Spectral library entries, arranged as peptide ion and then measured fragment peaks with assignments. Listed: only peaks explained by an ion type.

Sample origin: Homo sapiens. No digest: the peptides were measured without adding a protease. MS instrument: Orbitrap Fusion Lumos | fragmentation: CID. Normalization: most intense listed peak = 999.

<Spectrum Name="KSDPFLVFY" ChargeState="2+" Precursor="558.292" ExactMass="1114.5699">
<msms>
  <Peak mz="182.08" i="73" ann="y_1"/>
  <Peak mz="247.14" i="20" ann="internal VF"/>
  <Peak mz="329.15" i="712" ann="y_2"/>
  <Peak mz="331.16" i="19" ann="b_3"/>
  <Peak mz="394.22" i="17" ann="b_7^2+"/>
  <Peak mz="428.22" i="78" ann="b_4"/>
  <Peak mz="467.76" i="63" ann="b_8^2+"/>
  <Peak mz="688.37" i="126" ann="b_6"/>
  <Peak mz="785.43" i="24" ann="y_6"/>
  <Peak mz="787.44" i="999" ann="b_7"/>
  <Peak mz="934.50" i="294" ann="b_8"/>
</msms>
</Spectrum>
Probability: 99%

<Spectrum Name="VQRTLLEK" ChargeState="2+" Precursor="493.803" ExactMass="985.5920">
<msms>
  <Peak mz="147.11" i="63" ann="y_1"/>
  <Peak mz="228.13" i="24" ann="b_2"/>
  <Peak mz="258.14" i="214" ann="y_2-H2O"/>
  <Peak mz="276.16" i="104" ann="y_2"/>
  <Peak mz="384.24" i="61" ann="b_3"/>
  <Peak mz="389.24" i="91" ann="y_3"/>
  <Peak mz="444.27" i="80" ann="y_7^2+"/>
  <Peak mz="598.37" i="198" ann="b_5"/>
  <Peak mz="603.37" i="60" ann="y_5"/>
  <Peak mz="683.45" i="78" ann="a_6"/>
  <Peak mz="711.45" i="726" ann="b_6"/>
  <Peak mz="742.45" i="42" ann="y_6-NH3"/>
  <Peak mz="759.47" i="108" ann="y_6"/>
  <Peak mz="812.50" i="30" ann="a_7"/>
  <Peak mz="822.49" i="32" ann="b_7-H2O"/>
  <Peak mz="840.49" i="999" ann="b_7"/>
</msms>
</Spectrum>
Probability: 98%

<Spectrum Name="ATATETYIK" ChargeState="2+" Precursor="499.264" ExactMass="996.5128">
<msms>
  <Peak mz="173.09" i="152" ann="b_2"/>
  <Peak mz="226.12" i="155" ann="b_3-H2O"/>
  <Peak mz="345.18" i="52" ann="b_4"/>
  <Peak mz="404.22" i="309" ann="y_7-H2O^2+"/>
  <Peak mz="413.22" i="133" ann="y_7^2+"/>
  <Peak mz="454.74" i="204" ann="y_8-H2O^2+"/>
  <Peak mz="474.22" i="45" ann="b_5"/>
  <Peak mz="524.31" i="169" ann="y_4"/>
  <Peak mz="653.35" i="273" ann="y_5"/>
  <Peak mz="754.40" i="443" ann="y_6"/>
  <Peak mz="807.43" i="235" ann="y_7-H2O"/>
  <Peak mz="825.43" i="999" ann="y_7"/>
  <Peak mz="833.40" i="137" ann="b_8-H2O"/>
  <Peak mz="851.41" i="83" ann="b_8"/>
</msms>
</Spectrum>
Probability: 99%

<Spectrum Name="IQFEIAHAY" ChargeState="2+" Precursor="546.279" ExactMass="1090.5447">
<msms>
  <Peak mz="225.12" i="37" ann="b_2-NH3"/>
  <Peak mz="242.15" i="188" ann="b_2"/>
  <Peak mz="390.18" i="48" ann="y_3"/>
  <Peak mz="461.21" i="86" ann="y_4"/>
  <Peak mz="703.34" i="76" ann="y_6"/>
  <Peak mz="839.44" i="51" ann="b_7"/>
  <Peak mz="850.41" i="999" ann="y_7"/>
</msms>
</Spectrum>
Probability: 99%